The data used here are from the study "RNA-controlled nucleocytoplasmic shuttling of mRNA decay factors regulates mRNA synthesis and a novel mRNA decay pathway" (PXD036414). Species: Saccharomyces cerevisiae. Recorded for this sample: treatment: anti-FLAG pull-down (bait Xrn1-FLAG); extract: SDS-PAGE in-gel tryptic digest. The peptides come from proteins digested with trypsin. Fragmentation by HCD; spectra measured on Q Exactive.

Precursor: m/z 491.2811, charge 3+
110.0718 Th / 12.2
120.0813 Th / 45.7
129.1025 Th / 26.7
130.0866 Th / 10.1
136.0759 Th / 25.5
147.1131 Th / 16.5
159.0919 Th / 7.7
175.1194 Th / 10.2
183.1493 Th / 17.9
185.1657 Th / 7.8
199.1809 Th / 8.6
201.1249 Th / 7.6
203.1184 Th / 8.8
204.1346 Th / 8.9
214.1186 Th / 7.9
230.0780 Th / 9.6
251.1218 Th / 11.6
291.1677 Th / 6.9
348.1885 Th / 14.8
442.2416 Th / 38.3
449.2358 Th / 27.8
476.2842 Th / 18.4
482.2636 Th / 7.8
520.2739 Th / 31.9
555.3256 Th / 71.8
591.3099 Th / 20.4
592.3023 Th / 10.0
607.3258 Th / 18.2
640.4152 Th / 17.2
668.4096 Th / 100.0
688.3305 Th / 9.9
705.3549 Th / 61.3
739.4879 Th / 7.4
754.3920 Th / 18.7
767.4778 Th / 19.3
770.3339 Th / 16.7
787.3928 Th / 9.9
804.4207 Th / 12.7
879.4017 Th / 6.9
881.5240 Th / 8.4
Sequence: RIGDILVNAATGSGK [0.99]
Molecular formula: C62H110N20O21
Error: +4.1 ppm
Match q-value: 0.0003
Peak identities: 129.10 is y1-H2O; 130.09 is y1-NH3; 147.11 is y1; 204.13 is y2; 214.12 is int. VN; 291.17 is y3; 348.19 is y4; 442.24 is b4; 449.24 is y5; 520.27 is y6; 555.33 is b5; 591.31 is y7; 640.42 is a6; 668.41 is b6; 688.33 is y8-NH3; 705.35 is y8; 739.49 is a7; 767.48 is b7; 787.39 is y9-NH3; 804.42 is y9; 881.52 is b8